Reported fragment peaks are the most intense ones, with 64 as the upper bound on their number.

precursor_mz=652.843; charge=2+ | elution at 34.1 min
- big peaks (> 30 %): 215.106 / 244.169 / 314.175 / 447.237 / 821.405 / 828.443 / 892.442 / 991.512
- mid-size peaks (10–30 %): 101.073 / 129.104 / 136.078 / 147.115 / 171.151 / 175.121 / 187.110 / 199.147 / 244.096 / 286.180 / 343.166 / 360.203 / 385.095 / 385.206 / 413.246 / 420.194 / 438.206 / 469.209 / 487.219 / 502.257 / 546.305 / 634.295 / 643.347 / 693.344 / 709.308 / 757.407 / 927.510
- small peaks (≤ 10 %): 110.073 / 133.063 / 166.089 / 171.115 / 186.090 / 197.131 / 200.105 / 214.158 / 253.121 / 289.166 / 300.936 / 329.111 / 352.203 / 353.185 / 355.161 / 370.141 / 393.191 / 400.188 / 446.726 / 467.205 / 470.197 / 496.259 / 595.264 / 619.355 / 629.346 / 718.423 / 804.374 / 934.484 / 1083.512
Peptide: VDVVAQM(+15.99)VSANR
Confidence: 99%
Other possibilities: none close
Monoisotopic mass: 1303.6554 Da; Backbone bonds with an ion: 10 of 11; Precursor neutral mass: 1303.671 Da
Annotation:
m/z 101.07: immonium Q
m/z 171.12: int. VA
m/z 171.15: int. VV-CO
m/z 175.12: y1
m/z 186.09: int. AN
m/z 187.11: a2
m/z 199.15: int. VV
m/z 200.11: int. AQ
m/z 215.11: b2
m/z 286.18: a3
m/z 289.17: y2
m/z 314.18: b3
m/z 360.20: y3
m/z 413.25: b4
m/z 446.73: y8²⁺
m/z 447.24: y4
m/z 496.26: y9²⁺
m/z 546.31: y5
m/z 629.35: y6-CH4SO
m/z 693.34: y6
m/z 757.41: y7-CH4SO
m/z 804.37: y7-NH3
m/z 821.41: y7
m/z 828.44: y8-CH4SO
m/z 892.44: y8
m/z 927.51: y9-CH4SO
m/z 991.51: y9

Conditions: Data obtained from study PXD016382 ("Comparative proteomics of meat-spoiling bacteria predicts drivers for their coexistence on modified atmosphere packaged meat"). Conditions of this sample: material: bacterial cells; medium: meat simulation medium; time: exponential growth phase. The peptides result from digestion with trypsin. Which instrument and fragmentation? Q Exactive HF-X and HCD.